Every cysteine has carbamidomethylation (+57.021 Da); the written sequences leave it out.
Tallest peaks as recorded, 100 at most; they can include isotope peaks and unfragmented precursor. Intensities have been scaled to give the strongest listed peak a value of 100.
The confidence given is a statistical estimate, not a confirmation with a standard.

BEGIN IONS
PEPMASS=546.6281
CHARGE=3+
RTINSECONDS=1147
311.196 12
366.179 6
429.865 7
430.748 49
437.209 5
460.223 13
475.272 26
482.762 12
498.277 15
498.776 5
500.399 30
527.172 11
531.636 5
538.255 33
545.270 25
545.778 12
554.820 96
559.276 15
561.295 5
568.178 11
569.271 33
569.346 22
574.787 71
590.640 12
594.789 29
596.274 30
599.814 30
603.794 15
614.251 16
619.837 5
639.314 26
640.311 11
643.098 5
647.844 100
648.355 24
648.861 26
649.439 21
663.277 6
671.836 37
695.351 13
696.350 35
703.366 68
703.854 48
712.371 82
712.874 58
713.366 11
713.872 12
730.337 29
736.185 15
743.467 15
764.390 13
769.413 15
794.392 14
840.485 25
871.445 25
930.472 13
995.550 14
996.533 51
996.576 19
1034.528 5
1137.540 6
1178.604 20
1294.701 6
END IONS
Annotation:
mz,ion
743.47,y7
995.55,y9 +HD
498.28,y9 2+
554.82,y10 2+ +L
1294.70,y12 +GE
647.84,y12 2+
712.37,y13 2+ +E
840.49,y8-H2O
703.37,y13-H2O 2+
703.85,y13-NH3 2+
366.18,internal-LHD
498.78,y9 2+ 13C
712.87,y13 2+ 13C
Candidates, best first:
1. TLEGELHDLRGQAAK (90%)
Molecular formula: C69H116N22O24
Mass error: +5.6 ppm
Cleavages seen: 5 of 14
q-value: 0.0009
Measured neutral mass: 1636.862 Da
Residues the ladder does not order: T1-L2, G4-E5, H7-D8, L9-K15

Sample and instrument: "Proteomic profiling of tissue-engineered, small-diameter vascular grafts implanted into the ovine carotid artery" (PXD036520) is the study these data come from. Organism: Ovis aries. The digestion used trypsin. The instrument in this experiment was timsTOF Pro.